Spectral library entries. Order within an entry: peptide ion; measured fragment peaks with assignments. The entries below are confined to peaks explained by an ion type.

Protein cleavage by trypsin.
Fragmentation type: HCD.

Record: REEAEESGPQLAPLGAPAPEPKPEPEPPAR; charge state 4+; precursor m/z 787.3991
169.097	4	int(AP)
175.119	3	y1
183.149	10	int(PL-28)
199.107	4	int(PE-28)
211.144	3	int(PL)
226.118	14	int(PQ)
226.154	8	int(PK)
227.102	6	int(PE)
268.165	11	int(PLG)
283.139	4	int(GPQ)
339.201	11	int(PQL)
440.260	16	y4
507.292	3	int(PQLAP)
548.237	4	b10-18^2+
557.242	14	b10^2+
559.301	3	y10^2+
605.275	4	b11-17^2+
613.784	31	b11^2+
615.271	5	b5
617.330	24	y18^3+
640.297	6	b12-18^2+
641.009	4	y19^3+
649.302	48	b12^2+
666.354	7	y6
672.349	5	y12^2+
744.313	9	b6
756.394	21	y14^2+
783.392	3	y15-17^2+
791.913	3	y15^2+
792.412	4	y15^2+ iso1
820.422	12	y16^2+
831.344	7	b7
870.352	4	b8-18
876.963	4	y17^2+
888.365	23	b8
892.450	13	y8
925.491	100	y18^2+
961.009	10	y19^2+
1017.551	3	y20^2+
1085.481	3	a10
1113.477	16	b10
1117.597	10	y10
1226.561	4	b11
1269.599	4	a12
1297.598	19	b12
1343.692	8	y12
1511.781	7	y14
1512.779	7	y14 iso1
Certainty: 0.99

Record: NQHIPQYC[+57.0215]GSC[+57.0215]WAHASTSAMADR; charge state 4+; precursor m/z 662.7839
159.091	9	Imm-W
175.118	41	y1
181.096	15	y3^2+
181.108	9	int(AH-28)
209.103	13	int(AH)
223.154	7	int(HI-28)
226.118	28	int(PQ)
243.107	7	b2
251.149	11	int(HI)
324.100	7	int(YC[+57.0215])
359.683	31	b6^2+
361.181	18	y3
362.156	20	b3-18
363.140	10	b3-17
380.166	61	b3
432.701	8	b7-17^2+
441.216	22	b7^2+
465.254	8	a4
476.224	6	b4-17
492.222	18	y4
493.251	67	b4
512.718	7	b8-17^2+
521.231	23	b8^2+
523.737	18	y10^2+
559.256	8	y11^2+
563.260	8	y5
589.902	14	y16^3+
644.257	9	y17^3+
644.592	19	y17^3+ iso1
650.292	13	y6
652.291	8	y12^2+
658.279	13	precursor-18^4+
658.527	35	precursor-17^4+
658.779	23	precursor-17^4+ iso1
718.359	44	b6
719.295	25	y19^3+
732.305	17	y13^2+
751.333	6	y7
775.822	21	y14^2+
795.332	11	y15-18^2+
804.335	100	y15^2+
838.367	36	y8
875.847	10	y16-17^2+
881.424	18	b7
884.350	68	y16^2+
909.406	46	y9
965.881	32	y17^2+
966.383	43	y17^2+ iso1
1046.462	35	y10
1117.500	20	y11
Certainty: 0.99